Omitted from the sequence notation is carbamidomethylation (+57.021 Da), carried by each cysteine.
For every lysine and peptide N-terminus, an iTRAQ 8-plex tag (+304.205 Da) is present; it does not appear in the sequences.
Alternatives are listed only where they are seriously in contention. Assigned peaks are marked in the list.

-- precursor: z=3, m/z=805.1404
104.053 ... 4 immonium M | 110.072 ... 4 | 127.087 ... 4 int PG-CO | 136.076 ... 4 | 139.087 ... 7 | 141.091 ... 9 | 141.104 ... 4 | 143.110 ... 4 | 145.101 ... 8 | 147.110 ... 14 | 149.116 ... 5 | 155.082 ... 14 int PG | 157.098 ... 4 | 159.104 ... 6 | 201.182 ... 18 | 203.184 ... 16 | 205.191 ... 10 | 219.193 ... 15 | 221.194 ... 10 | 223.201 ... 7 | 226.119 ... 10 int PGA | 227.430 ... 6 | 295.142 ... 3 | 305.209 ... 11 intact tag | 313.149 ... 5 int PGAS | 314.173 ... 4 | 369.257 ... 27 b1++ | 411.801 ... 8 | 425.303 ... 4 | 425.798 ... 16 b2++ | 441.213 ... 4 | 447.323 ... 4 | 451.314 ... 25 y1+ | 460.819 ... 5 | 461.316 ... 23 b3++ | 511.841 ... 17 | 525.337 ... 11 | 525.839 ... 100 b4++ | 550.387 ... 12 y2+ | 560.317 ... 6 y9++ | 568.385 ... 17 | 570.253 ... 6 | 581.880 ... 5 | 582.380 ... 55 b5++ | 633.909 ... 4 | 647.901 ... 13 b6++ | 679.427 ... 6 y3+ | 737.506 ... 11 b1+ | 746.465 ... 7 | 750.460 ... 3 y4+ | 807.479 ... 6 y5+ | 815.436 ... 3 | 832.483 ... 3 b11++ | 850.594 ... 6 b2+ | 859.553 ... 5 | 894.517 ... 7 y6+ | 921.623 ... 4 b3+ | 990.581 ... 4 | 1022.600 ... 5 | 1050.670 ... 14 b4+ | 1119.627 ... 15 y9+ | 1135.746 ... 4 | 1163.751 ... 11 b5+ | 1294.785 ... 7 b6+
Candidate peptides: {"KIAELMPGASGAEVK": "confident, 99%"}
Modified residues: only the fixed ones | Theoretical neutral mass: 2412.4178 Da | Precursor error: -7.6 ppm | Intensity explained: 61% | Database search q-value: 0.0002 | Protein's organism: Capra hircus | Precursor neutral mass: 2412.399 Da

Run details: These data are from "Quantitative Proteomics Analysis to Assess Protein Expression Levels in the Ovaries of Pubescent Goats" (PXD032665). Taxonomy: Capra hircus. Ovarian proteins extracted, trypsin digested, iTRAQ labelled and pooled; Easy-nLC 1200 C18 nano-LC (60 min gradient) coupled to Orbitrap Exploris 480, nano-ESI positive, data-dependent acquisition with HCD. The sample: strain: Anhui white goat; material: ovary; itraq mix: prepubertal and pubertal ovaries. Digestion enzyme: trypsin.